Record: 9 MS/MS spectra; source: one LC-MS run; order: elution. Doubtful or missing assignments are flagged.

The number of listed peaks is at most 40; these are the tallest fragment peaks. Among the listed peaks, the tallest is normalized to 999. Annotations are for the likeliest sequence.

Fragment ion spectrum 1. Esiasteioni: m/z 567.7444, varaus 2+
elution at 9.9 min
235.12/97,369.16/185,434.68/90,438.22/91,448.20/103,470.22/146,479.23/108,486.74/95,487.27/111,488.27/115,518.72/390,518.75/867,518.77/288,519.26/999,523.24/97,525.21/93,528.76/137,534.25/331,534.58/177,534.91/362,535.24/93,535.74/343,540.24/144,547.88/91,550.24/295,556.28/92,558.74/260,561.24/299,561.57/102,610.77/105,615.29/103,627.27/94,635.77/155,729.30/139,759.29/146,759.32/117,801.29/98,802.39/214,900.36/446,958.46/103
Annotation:
487.27  y4
801.29  y6
900.36  y7
235.12  b2
556.28  y5-H3PO4
802.39  y7-H3PO4
470.22  y8-H3PO4²⁺
550.24  b5-H3PO4
518.75  prec-H3PO4²⁺
535.74  prec-CH4SO²⁺
558.74  prec-H2O²⁺
Plausible peptides:
1. PHVM(ox)S(ph)PTNR (very likely)

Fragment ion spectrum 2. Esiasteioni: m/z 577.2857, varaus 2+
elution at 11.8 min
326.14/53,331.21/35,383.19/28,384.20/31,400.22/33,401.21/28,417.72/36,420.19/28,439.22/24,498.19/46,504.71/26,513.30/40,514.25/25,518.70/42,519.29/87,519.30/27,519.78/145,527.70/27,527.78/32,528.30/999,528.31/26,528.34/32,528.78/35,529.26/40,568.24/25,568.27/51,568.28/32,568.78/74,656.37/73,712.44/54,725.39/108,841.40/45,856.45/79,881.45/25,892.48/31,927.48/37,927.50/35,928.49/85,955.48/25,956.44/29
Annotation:
498.19  y4
401.21  b5
656.37  b8
400.22  y4-H3PO4
513.30  y5-H3PO4
856.45  y10-H3PO4
927.48  y11-H3PO4
504.71  y11-NH3²⁺
725.39  b9-H3PO4
528.30  prec-H3PO4²⁺
568.27  prec-H2O²⁺
568.78  prec-NH3²⁺
Plausible peptides:
1. KAGGSAALS(ph)PSK (likely)
2. KAGGSAALSPS(ph)K (long shot)
The peaks do not settle the modification site.

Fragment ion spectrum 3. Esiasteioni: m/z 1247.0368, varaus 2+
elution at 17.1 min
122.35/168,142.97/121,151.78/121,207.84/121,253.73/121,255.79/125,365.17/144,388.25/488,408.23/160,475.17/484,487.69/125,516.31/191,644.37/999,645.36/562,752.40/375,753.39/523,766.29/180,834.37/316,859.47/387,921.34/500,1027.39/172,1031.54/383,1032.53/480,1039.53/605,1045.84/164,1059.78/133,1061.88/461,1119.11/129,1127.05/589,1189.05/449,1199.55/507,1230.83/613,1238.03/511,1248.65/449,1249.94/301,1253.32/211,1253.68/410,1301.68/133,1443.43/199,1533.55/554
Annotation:
388.25  y3
516.31  y4
644.37  y5
859.47  y7
1031.54  y9
1533.55  b16
921.34  b10-H2O
1238.03  prec-H2O²⁺
1032.53  y9 isotope
Plausible peptides:
1. AEESSSSSSSSS(ph)PTAATSQQQQLK (toss-up)
2. AEESSSSSSSS(ph)SPTAATSQQQQLK (long shot)
3. AEESSSSSS(ph)SSSPTAATSQQQQLK (long shot)
4. AEESSSSSSS(ph)SSPTAATSQQQQLK (long shot)
The peaks do not settle the modification site.

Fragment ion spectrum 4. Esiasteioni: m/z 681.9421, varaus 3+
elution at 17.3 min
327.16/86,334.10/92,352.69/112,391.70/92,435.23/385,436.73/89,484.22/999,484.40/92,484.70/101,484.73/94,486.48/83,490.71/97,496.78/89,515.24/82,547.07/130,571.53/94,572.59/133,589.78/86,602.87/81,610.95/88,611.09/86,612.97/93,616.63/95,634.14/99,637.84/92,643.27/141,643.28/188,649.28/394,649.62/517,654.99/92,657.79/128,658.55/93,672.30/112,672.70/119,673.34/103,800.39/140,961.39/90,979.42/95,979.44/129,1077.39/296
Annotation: no ion series assigned
Plausible peptides: unidentified

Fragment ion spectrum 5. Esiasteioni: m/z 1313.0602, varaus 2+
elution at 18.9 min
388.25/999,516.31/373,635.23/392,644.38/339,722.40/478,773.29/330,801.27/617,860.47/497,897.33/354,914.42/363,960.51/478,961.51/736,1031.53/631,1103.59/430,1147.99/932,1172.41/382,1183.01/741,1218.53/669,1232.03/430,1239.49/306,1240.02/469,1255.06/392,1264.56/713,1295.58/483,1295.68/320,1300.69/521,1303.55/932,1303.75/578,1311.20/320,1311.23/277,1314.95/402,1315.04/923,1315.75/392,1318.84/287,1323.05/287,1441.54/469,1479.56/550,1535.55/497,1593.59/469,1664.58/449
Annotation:
388.25  y3
516.31  y4
644.38  y5
960.51  y8
1300.69  y12
635.23  b6
1593.59  b16
1664.58  b17
1303.55  prec-H2O²⁺
961.51  y8 isotope
Plausible peptides:
1. MAEESSSSSSSSS(ph)PTAATSQQQQLK via the M+1 peak (toss-up)
2. MAEESSSSSSS(ph)SSPTAATSQQQQLK via the M+1 peak (long shot)
3. MAEESSSSSSSS(ph)SPTAATSQQQQLK via the M+1 peak (long shot)
4. MAEESSSSSS(ph)SSSPTAATSQQQQLK via the M+1 peak (long shot)
The peaks do not settle the modification site.

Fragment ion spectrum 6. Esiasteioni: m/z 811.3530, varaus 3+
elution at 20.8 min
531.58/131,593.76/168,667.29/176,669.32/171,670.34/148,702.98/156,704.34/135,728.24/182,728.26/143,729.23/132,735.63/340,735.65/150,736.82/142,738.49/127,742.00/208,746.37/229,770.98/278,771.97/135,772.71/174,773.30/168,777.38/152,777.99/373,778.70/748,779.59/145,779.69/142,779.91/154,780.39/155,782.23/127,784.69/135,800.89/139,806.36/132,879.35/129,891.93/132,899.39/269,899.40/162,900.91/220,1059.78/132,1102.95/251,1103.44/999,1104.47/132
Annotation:
899.39  y15²⁺
1102.95  y18²⁺
735.63  y18³⁺
669.32  b11²⁺
778.70  prec-H3PO4³⁺
Plausible peptides:
1. VKPET(ph)PPRQSHS(ph)GSIS(ph)PYPK (long shot)
2. VKPET(ph)PPRQSHSGS(ph)IS(ph)PYPK (long shot)
3. VKPET(ph)PPRQSHSGSIS(ph)PY(ph)PK (long shot)
The peaks do not settle the modification site.

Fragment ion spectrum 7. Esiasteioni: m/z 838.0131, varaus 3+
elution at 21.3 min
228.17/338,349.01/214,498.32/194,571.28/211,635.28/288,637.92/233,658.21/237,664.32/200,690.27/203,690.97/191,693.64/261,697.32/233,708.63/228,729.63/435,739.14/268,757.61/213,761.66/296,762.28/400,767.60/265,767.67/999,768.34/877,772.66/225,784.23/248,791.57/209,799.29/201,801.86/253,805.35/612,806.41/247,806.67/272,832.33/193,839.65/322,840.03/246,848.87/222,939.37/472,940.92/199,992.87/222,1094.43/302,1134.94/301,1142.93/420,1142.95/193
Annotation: no ion series assigned
Plausible peptides: unknown

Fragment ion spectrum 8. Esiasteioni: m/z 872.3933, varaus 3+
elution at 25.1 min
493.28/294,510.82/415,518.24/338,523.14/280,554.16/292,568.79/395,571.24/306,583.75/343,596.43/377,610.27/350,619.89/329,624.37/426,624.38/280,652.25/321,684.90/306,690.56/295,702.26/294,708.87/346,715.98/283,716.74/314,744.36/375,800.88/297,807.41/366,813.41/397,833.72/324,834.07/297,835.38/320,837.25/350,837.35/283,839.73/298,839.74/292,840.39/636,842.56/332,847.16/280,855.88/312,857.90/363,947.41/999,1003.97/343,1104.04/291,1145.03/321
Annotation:
947.41  y16²⁺
1003.97  y17²⁺
813.41  b14-NH3²⁺
839.74  prec-H3PO4³⁺
Plausible peptides:
1. SAMRYLTSHLTPRQAQADPNY(ph)D (long shot)
2. LVNT(ph)TIT(ph)PEPEPKPQPNS(ph)REK (long shot)
Different peptides fit this precursor.

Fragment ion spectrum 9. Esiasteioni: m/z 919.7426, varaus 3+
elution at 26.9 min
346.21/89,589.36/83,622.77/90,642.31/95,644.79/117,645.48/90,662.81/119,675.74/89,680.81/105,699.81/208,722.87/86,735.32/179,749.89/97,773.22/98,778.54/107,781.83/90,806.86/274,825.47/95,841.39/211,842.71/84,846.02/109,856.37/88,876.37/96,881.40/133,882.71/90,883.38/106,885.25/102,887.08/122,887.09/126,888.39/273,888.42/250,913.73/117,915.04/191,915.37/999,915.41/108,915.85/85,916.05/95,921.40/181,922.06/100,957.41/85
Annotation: no ion series assigned
Plausible peptides: unassigned

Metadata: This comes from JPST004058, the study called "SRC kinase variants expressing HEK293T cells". Sample organism: Homo sapiens. Sample conditions: strain: HEK293T; material: cell lysate; extract: TiO2 phosphopeptide enrichment. For digestion, trypsin was used.